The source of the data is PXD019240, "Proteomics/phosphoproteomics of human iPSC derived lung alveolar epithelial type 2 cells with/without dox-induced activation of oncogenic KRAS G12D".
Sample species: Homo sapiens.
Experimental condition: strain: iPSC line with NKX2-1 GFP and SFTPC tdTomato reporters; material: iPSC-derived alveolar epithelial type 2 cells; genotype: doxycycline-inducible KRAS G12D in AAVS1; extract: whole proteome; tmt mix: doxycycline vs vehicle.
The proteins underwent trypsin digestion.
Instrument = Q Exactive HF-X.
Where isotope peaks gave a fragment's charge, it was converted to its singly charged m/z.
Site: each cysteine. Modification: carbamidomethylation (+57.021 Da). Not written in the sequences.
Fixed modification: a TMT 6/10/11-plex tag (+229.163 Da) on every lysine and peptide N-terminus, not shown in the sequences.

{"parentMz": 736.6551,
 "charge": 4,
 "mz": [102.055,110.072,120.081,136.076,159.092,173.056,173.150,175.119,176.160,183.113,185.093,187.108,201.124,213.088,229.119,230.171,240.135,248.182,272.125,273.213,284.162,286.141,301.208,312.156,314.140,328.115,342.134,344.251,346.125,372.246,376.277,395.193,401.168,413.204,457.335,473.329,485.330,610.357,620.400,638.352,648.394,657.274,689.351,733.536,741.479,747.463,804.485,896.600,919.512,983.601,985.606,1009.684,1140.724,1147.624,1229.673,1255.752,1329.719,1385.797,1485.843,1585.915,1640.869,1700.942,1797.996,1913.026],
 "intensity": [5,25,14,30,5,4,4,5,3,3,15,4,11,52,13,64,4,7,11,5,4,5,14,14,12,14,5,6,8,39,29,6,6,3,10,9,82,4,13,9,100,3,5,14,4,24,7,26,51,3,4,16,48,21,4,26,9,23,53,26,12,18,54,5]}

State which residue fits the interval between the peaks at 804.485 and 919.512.
For a gap of 115.027, the match is aspartate (D), with residue mass 115.027.

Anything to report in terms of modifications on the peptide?
Nope.

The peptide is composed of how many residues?
20 residues in total.

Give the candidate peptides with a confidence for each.
1) AALYVGDLDPDVTEDMLYKK (near certain)

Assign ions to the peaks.
102.055: imm E, 136.076: imm Y, 173.056: int GD, 183.113: int VT-H2O, 185.093: int DP-CO, 201.124: int VT, 213.088: int DP, 229.119: int DL, 230.171: whole tag, 272.125: int VGD, 273.213: a1, 286.141: int GDL, 301.208: b1, 312.156: int PDV, 328.115: int DPD, 344.251: a2, 346.125: int TED, 372.246: b2, 376.277: y1, 401.168: int GDLD, 413.204: int PDVT, 457.335: a3, 485.330: b3, 620.400: a4, 648.394: b4, 657.274: int PDVTED, 733.536: y2, 747.463: b5, 804.485: b6, 896.600: y3, 919.512: b7, 1009.684: y4, 1140.724: y5, 1147.624: b9, 1255.752: y6, 1485.843: y8

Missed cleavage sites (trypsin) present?
The chain stayed uncut after K19, which makes 1.

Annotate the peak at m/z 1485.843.
m/z 1485.843 is due to y8, that is, the last 8 residues (TEDMLYKK), charge 1+.

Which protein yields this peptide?
Polyadenylate-binding protein 5 (PABPC5, Q96DU9), residues 18 to 37.